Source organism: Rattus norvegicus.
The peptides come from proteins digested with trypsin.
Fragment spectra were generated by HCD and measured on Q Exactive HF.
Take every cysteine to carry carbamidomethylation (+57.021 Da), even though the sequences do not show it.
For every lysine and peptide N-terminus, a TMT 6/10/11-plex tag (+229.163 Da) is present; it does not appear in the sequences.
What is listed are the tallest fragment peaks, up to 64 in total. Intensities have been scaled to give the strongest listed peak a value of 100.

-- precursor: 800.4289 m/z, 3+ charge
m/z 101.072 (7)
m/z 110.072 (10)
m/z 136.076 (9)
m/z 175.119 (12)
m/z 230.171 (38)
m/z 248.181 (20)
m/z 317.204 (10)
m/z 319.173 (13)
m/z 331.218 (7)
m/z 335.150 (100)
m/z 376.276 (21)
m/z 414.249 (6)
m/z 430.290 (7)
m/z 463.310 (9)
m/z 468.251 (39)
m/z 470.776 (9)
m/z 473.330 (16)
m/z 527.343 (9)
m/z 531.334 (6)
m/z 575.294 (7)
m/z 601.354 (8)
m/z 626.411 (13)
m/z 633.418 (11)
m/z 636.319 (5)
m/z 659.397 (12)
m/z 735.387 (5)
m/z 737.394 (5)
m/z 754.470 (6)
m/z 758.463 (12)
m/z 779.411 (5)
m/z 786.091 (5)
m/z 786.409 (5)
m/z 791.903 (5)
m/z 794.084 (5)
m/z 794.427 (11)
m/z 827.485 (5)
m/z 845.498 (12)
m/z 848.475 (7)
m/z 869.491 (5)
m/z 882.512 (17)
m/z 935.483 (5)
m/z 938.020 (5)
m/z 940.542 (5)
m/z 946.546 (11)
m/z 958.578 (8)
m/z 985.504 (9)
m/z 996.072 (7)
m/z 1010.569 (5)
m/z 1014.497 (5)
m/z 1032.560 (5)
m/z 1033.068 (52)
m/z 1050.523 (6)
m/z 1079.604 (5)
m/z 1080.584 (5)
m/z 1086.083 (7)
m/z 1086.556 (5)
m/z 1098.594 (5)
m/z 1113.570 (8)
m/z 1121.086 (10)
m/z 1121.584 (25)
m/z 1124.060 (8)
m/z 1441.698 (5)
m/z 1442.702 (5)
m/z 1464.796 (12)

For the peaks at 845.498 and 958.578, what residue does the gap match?
Gap of 113.080 observed, consistent with residue mass 113.084 for leucine or isoleucine (L/I).

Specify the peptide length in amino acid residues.
The peptide has 16 residues.

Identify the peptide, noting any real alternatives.
SITQVSIYEVDKQDCR (confidence 99%)

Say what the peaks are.
imm Q (101.072), imm Y (136.076), y1 (175.119), cleaved tag (230.171), b1 (317.204), y2 (335.150), b2 (430.290), y5++ (468.251), b3 (531.334), y7++ (575.294), internal DKQ (601.354), b4 (659.397), b5 (758.463), parent-H2O+++ (794.427), b6-H2O (827.485), b6 (845.498), y5 (935.483), b7 (958.578), y14++ (985.504), b14++ (1033.068), y6 (1050.523), y9 (1441.698), y9 13C (1442.702), b11 (1464.796)

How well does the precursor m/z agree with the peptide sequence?
The theoretical m/z is 800.4262, which gives an error of +3.4 ppm.

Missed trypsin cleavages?
1, C-terminal to K12.

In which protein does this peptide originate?
Actin-related protein 2/3 complex subunit 1A (Arpc1a, Q99PD4), residues 326 to 341.